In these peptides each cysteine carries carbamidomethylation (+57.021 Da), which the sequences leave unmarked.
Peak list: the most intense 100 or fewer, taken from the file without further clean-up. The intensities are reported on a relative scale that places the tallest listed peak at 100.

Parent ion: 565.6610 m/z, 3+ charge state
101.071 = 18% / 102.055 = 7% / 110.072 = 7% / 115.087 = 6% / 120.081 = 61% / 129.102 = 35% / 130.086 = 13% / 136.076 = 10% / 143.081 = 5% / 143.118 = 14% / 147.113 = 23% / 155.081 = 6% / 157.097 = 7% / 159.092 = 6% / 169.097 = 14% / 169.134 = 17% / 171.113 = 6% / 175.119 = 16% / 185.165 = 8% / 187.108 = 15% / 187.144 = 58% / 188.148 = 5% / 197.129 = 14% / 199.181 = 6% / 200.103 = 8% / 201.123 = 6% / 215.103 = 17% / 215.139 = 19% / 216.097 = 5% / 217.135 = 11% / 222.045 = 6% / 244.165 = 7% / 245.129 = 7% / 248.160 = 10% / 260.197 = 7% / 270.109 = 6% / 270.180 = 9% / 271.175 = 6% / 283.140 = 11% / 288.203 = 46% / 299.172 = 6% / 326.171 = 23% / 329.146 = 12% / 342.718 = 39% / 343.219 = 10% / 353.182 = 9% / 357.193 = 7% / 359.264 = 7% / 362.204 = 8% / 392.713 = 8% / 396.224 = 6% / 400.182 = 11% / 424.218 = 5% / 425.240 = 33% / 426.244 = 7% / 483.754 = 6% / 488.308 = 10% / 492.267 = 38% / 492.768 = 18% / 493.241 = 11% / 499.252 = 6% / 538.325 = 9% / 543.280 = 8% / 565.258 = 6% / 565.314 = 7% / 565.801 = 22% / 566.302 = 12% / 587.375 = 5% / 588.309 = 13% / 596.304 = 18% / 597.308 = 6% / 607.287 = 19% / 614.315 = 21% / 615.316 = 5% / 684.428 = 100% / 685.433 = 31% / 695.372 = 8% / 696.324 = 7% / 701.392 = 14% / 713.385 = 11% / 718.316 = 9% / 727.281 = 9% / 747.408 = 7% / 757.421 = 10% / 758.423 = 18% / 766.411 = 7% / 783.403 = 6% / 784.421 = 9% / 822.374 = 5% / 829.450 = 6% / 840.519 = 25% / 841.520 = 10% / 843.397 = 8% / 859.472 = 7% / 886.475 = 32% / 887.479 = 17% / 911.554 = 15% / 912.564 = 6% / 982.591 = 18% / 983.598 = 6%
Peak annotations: 147.113 y1; 260.197 y2; 359.264 y3; 488.308 y4; 587.375 y5; 684.428 y6; 342.718 y6^2; 840.519 y8; 911.554 y9; 982.591 y10; 215.139 b2; 543.280 b5; 614.315 b6; 713.385 b7; 784.421 b8; 129.102 y1-H2O; 130.086 y1-NH3; 197.129 b2-H2O; 596.304 b6-H2O; 695.372 b7-H2O; 766.411 b8-H2O; 187.144 a2; 200.103 int AAG; 299.172 int QAV; 326.171 int PVE; 329.146 int AEQ; 400.182 int AEQA; 425.240 int VPVE; 538.325 int PVEVI; 101.071 imm(Q); 102.055 imm(E); 188.148 a2 isotope; 343.219 y6^2 isotope; 426.244 int VPVE isotope; 597.308 b6-H2O isotope; 615.316 b6 isotope; 685.433 y6 isotope; 841.520 y8 isotope; 912.564 y9 isotope; 983.598 y10 isotope
Best hit: TIAEQAVAAGVPVEVIK
Match confidence: 99%
Runners-up: n/a
Modifications: none
Elemental formula: C76H131N19O24
Calculated monoisotopic mass: 1693.9614 Da
Precursor mass error: -0.2 ppm
Explained intensity: 49%
Protein: Guanylate cyclase soluble subunit alpha-1 (GUCY1A1, Q02108)
Order not shown by the fragments: T1-I2, A3-Q5, G10-V11

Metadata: The sample under study is from Homo sapiens. Experimental condition: material: kidney tissue; method: LC-MS/MS, Q Exactive HF. Proteolysis was carried out with trypsin. Fragment ions were generated by HCD.